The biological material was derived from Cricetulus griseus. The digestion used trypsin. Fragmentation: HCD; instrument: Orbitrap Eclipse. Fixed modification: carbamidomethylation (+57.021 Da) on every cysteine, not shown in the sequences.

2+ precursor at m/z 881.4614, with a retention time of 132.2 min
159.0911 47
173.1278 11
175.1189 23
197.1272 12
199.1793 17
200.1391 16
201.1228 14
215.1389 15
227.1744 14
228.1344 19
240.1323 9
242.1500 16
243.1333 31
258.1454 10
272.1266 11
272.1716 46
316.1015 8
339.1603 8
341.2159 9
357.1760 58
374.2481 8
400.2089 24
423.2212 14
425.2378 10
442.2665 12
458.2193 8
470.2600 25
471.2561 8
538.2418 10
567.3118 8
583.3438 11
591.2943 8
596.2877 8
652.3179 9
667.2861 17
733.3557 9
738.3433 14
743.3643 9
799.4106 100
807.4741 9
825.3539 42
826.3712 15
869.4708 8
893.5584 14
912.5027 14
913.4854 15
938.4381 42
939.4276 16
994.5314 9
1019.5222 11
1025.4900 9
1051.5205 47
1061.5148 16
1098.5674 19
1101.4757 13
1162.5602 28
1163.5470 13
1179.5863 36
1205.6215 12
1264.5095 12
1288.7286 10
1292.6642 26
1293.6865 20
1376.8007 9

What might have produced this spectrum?
LENLLQLLSAEDFEK (prob. 99%)

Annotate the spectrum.
215.1389: a2, 243.1333: b2, 258.1454: y2-18, 339.1603: b3-18, 341.2159: NLL internal, 357.1760: b3, 423.2212: y3, 442.2665: a4, 470.2600: b4, 538.2418: y4, 583.3438: b5, 667.2861: y5, 738.3433: y6, 807.4741: b7-17, 825.3539: y7, 938.4381: y8, 1051.5205: y9, 1162.5602: y10-17, 1179.5863: y10, 1292.6642: y11

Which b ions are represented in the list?
b2, b3, b4 and b5.

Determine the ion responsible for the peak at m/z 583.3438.
The peak at m/z 583.3438 comes from b5, that is, the first 5 residues (LENLL), charge 1+.

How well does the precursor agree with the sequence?
Compared with the calculated m/z (881.4671), the error amounts to -6.5 ppm.